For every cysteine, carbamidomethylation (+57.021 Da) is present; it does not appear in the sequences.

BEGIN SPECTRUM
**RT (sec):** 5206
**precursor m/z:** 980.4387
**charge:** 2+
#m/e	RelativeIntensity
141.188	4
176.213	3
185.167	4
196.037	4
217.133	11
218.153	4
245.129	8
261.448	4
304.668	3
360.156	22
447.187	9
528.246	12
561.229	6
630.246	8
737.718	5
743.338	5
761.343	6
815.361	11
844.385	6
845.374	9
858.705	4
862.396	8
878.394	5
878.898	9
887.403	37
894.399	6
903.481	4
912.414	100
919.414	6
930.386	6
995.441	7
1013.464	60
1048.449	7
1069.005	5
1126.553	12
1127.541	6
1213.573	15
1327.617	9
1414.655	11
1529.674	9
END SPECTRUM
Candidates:
  GEPFDSNSITPGTEFM(diox)AK: 90%
Modified residues: dioxidation on M16
Monoisotopic mass: 1958.8568 Da
Precursor error: +3.1 ppm
Intensity explained: 80%
Backbone bonds with an ion: 11 of 17
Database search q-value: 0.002
Protein's organism: Saccharomyces cerevisiae
Residues the ladder does not order: G1-E2, P3-F4, G12-E14, F15-M16, A17-K18
Assigned peaks:
ion	m/z
int(PF-CO)	217.133
y2	218.153
int(PF)	245.129
int(PFD)	360.156
int(PFDS)	447.187
y4	528.246
int(PFDSN)	561.229
y7	815.361
y16-H2O(2+)	878.394
y16-NH3(2+)	878.898
y16(2+)	887.403
y8-H2O	894.399
y8	912.414
b9-NH3	930.386
y9-H2O	995.441
y9	1013.464
b10	1048.449
y10	1126.553
y11	1213.573
y12	1327.617
y13	1414.655
y14	1529.674

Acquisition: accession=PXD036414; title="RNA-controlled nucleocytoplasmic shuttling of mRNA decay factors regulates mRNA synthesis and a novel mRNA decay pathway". The specimen is from Saccharomyces cerevisiae. Sample conditions: treatment: anti-FLAG pull-down (bait Xrn1-FLAG); extract: SDS-PAGE in-gel tryptic digest. Protein cleavage by trypsin. Instrument: Q Exactive, HCD.